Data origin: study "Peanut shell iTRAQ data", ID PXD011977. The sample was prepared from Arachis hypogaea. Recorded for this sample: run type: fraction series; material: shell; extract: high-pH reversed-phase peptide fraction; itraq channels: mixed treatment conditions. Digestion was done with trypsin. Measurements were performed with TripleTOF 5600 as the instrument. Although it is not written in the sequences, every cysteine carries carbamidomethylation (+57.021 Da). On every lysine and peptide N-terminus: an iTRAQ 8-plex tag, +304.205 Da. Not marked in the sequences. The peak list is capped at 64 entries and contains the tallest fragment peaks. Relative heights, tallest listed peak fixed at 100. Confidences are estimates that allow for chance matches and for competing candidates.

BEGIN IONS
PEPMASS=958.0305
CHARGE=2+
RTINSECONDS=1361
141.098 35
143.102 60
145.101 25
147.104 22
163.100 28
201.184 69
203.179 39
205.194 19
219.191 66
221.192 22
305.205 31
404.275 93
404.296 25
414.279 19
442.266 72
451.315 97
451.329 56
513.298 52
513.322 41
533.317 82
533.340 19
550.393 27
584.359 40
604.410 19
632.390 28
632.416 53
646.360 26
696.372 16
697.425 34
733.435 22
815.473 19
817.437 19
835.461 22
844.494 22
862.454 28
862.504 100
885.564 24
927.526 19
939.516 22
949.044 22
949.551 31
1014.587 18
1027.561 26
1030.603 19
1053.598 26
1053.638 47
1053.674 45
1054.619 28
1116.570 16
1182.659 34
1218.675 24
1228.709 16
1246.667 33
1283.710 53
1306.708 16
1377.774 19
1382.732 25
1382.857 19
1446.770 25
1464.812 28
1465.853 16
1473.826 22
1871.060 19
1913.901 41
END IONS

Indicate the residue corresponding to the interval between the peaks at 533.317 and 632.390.
Observed difference: 99.073. Matching residue: valine (V). Residue mass: 99.068.

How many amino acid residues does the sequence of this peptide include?
12 residues in total.

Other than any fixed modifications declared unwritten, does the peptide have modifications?
No modification to report.

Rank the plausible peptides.
VEVTEPASFTVK
Probability: 99%

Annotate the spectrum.
451.315 is y1, 550.393 is y2, 1053.638 is y7, 1182.659 is y8, 1283.710 is y9, 404.275 is b1, 533.317 is b2, 632.390 is b3, 733.435 is b4, 1464.812 is b11, 1246.667 is b9-H2O, 1446.770 is b11-H2O, 949.044 is parent-H2O²⁺, 949.551 is parent-NH3²⁺

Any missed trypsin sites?
None were missed.